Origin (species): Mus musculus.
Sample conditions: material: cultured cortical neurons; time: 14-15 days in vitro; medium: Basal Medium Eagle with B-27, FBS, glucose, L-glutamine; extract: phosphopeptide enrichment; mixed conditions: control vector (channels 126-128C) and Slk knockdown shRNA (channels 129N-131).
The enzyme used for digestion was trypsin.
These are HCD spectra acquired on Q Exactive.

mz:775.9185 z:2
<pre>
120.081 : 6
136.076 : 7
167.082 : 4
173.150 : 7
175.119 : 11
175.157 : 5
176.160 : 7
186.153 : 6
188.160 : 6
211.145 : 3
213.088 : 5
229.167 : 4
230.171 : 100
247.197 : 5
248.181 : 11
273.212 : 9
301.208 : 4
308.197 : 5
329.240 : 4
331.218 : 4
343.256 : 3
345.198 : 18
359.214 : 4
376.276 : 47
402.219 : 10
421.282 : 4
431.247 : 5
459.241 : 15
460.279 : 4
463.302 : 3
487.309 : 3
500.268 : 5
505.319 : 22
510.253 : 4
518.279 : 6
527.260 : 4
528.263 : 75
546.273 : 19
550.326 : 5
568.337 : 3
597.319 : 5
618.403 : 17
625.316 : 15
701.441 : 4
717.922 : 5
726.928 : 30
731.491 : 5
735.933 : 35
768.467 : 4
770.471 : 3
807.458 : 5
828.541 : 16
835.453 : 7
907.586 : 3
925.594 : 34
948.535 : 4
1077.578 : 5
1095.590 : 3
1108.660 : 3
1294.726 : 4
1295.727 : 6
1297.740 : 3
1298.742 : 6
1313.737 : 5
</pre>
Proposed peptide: (+229.16)-DGGS(+79.97)PPLLEK(+229.16) - 0.99
Molecular formula: C60[13C]8H114N13[15N]2O23P; Theoretical neutral mass: 1549.8159 Da; Precursor error: +4.2 ppm; Share of listed intensity explained: 65%; Source protein: BCL-6 corepressor (Bcor, Q8CGN4); Organism: Mus musculus; Precursor neutral mass: 1549.822 Da
Fragment annotation: 376.276 is y1 | 505.319 is y2 | 618.403 is y3 | 731.491 is y4 | 828.541 is y5 | 925.594 is y6 | 463.302 is y6++ | 345.198 is b1 | 402.219 is b2 | 459.241 is b3 | 487.309 is y2-H2O | 907.586 is y6-H2O | 1108.660 is y9-H3PO4 | 528.263 is b4-H3PO4 | 625.316 is b5-H3PO4 | 835.453 is b7-H3PO4 | 948.535 is b8-H3PO4 | 1077.578 is b9-H3PO4 | 431.247 is a3 | 726.928 is p-H3PO4++ | 211.145 is internal PL | 308.197 is internal PPL | 421.282 is internal PPLL | 550.326 is internal PPLLE | 230.171 is tag ion